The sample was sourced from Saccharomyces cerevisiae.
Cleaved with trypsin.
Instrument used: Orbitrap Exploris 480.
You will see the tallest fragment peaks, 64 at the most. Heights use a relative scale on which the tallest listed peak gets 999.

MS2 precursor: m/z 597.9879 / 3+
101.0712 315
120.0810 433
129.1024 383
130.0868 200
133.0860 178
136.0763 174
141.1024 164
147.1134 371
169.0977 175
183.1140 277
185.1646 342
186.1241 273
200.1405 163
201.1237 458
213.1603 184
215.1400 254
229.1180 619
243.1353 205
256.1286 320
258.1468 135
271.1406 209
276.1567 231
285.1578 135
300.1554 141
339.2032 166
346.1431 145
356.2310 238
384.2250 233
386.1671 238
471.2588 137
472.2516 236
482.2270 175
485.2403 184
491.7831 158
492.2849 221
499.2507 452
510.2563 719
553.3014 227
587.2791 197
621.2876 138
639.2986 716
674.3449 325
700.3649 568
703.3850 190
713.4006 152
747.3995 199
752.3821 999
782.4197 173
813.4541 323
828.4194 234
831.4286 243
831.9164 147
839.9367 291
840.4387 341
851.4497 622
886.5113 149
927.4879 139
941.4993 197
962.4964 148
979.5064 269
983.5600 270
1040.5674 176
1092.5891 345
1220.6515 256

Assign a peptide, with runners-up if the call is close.
  IDASK[Carbamidomethyl]QLQVIESFEK [90%]

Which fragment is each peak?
{"immonium Q": 101.0712, "immonium F": 120.0810, "y1-H2O": 129.1024, "y1-NH3": 130.0868, "y1": 147.1134, "int(VI-CO)": 185.1646, "a2": 201.1237, "int(VI)": 213.1603, "int(IE-CO)": 215.1400, "b2": 229.1180, "int(IE)": 243.1353, "y2-H2O": 258.1468, "y2": 276.1567, "b3": 300.1554, "b8^2": 471.2588, "int(ASK[Carbamidomethyl]Q)": 472.2516, "y4": 510.2563, "y5-H2O": 621.2876, "y5": 639.2986, "b6": 700.3649, "y11^2": 703.3850, "y6": 752.3821, "y13^2": 782.4197, "b7": 813.4541, "y14-NH3^2": 831.4286, "y14^2": 839.9367, "y14^2 13C": 840.4387, "y7": 851.4497, "b8": 941.4993, "y8-NH3": 962.4964, "y8": 979.5064, "b9": 1040.5674, "y9": 1092.5891, "y10": 1220.6515}

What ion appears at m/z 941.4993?
The signal at m/z 941.4993 corresponds to b8, namely the first 8 residues (IDASKQLQ), charge 1+.

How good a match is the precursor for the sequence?
Theoretical m/z = 597.9878, thus error = +0.2 ppm.